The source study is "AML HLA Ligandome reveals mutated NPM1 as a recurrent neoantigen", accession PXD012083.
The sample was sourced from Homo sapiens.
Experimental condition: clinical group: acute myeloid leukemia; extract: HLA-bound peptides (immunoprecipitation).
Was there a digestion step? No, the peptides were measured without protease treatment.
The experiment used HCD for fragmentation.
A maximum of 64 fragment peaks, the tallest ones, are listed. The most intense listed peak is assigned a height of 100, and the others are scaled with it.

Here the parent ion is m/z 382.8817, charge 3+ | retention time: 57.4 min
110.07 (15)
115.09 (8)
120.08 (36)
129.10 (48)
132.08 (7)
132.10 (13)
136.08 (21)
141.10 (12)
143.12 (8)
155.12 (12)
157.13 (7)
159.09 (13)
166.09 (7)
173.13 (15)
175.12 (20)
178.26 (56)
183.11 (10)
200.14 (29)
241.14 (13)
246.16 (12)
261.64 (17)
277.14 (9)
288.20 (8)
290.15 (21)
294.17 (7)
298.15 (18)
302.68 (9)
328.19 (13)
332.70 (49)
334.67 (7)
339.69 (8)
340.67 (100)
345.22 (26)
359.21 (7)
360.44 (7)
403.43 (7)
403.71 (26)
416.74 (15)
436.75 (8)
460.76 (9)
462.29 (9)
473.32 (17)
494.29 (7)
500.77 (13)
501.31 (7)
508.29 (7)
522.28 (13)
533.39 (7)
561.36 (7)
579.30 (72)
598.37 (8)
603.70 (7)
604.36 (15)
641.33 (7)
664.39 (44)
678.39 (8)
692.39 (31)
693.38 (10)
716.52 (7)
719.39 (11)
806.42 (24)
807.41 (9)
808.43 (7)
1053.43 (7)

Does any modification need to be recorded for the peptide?
No modifications to list.

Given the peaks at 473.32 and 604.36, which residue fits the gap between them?
The observed gap, 131.04, agrees with the residue mass of methionine (M), 131.04.

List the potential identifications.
{"NIISDMKVAR": "high"}

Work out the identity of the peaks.
175.12 = y1 | 200.14 = a2 | 246.16 = y2 | 294.17 = y5-NH3^2 | 302.68 = y5^2 | 345.22 = y3 | 403.71 = y7^2 | 473.32 = y4 | 604.36 = y5 | 719.39 = y6 | 806.42 = y7

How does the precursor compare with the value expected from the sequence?
Using the theoretical m/z of 382.8815, one obtains an error of +0.5 ppm.

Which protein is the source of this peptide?
Small ribosomal subunit protein mS31 (MRPS31, Q92665), residues 203 to 212.